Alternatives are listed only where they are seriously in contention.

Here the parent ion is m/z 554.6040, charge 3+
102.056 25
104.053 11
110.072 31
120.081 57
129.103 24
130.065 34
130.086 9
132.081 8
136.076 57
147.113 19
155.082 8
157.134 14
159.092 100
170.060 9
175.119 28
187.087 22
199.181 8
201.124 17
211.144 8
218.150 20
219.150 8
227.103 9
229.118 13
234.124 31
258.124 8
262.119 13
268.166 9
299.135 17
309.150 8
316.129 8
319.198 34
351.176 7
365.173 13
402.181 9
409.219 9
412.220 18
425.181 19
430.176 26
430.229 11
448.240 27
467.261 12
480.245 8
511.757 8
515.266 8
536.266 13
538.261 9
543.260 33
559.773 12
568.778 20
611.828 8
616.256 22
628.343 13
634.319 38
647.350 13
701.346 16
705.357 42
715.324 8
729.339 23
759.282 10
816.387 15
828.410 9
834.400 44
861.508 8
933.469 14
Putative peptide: IPSNMWVEAWETAK [99%]
Mods: none
Formula: C76H112N18O22S
Calculated monoisotopic mass: 1660.7919 Da
Bonds covered: 11 of 13
Source protein: Rab3 GTPase-activating protein catalytic subunit (RAB3GAP1, Q15042)
Protein positions: 731-744
Neutral mass: 1660.790 Da
Residues the ladder does not order: I1-P2, S3-N4
Matched peaks: y1 at 147.11; y2 at 218.15; y3 at 319.20; y4 at 448.24; y5 at 634.32; y6 at 705.36; y7 at 834.40; y8 at 933.47; b2 at 211.14; b4 at 412.22; b5 at 543.26; b6 at 729.34; b7 at 828.41; y1-H2O at 129.10; y1-NH3 at 130.09; y2-NH3 at 201.12; y4-H2O at 430.23; y5-NH3^2 at 309.15; y7-H2O at 816.39; a5 at 515.27; a6 at 701.35; int VE at 229.12; int AW at 258.12; int PSN at 299.14; int WE at 316.13; int PSNM at 430.18; int PSNMW at 616.26; int PSNMWV at 715.32; E immonium at 102.06; M immonium at 104.05; W immonium at 159.09

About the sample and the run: Organism(s): Homo sapiens. Sample details: material: kidney tissue; method: LC-MS/MS, Q Exactive HF. Enzyme: trypsin. Frag. method: HCD.